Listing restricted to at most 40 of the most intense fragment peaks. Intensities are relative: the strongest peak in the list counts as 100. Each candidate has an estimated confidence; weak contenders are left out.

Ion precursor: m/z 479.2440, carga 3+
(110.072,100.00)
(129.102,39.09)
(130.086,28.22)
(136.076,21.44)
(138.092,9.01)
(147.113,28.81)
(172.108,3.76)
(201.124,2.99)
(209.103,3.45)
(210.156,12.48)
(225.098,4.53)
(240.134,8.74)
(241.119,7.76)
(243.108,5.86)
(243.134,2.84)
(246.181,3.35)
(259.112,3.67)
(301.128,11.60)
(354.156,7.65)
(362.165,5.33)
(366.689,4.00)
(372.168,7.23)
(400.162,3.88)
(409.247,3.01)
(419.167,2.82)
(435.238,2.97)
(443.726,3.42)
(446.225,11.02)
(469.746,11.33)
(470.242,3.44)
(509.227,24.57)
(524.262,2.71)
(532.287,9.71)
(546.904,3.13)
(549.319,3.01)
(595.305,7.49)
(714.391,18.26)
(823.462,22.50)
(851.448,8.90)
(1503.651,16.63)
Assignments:
y1 147.113
y4 446.225
b2 240.134
y1-H2O 129.102
y1-NH3 130.086
imm. H 110.072
First choice: (pyro)-QKLESGQVHPSDK (90%)
Elemental formula: C61H98N18O22
Precursor mass error: -0.1 ppm
Intensity explained: 45%
Species: Bacillus subtilis
Residues whose order the peaks leave open: Q1-K2, L3-H9, P10-D12

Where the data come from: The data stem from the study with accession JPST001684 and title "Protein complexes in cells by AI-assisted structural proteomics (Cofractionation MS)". Source species: Bacillus subtilis subsp. subtilis str. 168. Sample conditions: strain: 168. Proteins were digested with trypsin. What were the spectra measured on? Q Exactive.